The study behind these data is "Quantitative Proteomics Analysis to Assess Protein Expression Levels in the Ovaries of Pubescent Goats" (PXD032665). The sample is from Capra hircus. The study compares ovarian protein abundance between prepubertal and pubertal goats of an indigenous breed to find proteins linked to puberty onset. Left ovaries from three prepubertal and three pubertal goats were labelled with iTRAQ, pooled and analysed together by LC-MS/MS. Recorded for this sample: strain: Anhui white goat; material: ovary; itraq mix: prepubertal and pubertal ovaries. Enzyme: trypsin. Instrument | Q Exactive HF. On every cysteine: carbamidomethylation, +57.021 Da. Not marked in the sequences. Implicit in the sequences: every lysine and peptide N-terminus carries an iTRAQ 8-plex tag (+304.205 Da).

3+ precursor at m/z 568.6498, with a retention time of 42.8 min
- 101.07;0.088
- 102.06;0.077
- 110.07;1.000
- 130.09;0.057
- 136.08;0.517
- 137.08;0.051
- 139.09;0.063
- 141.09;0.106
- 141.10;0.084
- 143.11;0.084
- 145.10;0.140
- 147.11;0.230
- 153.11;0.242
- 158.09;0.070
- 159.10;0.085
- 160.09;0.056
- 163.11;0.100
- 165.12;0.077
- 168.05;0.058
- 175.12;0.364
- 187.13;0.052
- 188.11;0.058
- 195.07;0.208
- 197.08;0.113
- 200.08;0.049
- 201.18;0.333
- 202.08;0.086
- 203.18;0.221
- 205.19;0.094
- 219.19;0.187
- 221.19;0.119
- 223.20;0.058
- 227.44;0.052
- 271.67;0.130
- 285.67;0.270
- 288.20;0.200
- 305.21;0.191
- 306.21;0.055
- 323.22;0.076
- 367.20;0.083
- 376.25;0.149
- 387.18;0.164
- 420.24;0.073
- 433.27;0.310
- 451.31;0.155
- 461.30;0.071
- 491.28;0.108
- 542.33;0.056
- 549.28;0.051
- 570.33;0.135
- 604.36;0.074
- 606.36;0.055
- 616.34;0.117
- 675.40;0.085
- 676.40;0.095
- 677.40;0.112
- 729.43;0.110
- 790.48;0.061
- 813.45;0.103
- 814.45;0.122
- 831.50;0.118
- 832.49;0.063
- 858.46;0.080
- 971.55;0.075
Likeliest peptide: AGHYLELGAEIAR
Conf.: 0.99
Mods: only the fixed ones
Molecular formula: C69[13C]7H122N21[15N]O22
Mass error: -2.0 ppm
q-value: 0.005
Measured neutral mass: 1702.928 Da
Stretches of unproven order: G8-A12
Peak identities: {"imm. E": 102.06, "imm. H": 110.07, "imm. Y": 136.08, "y(1)-NH3+": 158.09, "y(1)+": 175.12, "b(3)++": 285.67, "cleaved tag": 305.21, "b(4)++": 367.20, "b(1)+": 376.25, "b(2)+": 433.27, "a(3)+": 542.33, "b(3)+": 570.33, "y(6)+": 616.34, "y(7)+": 729.43, "y(8)+": 858.46, "y(9)+": 971.55}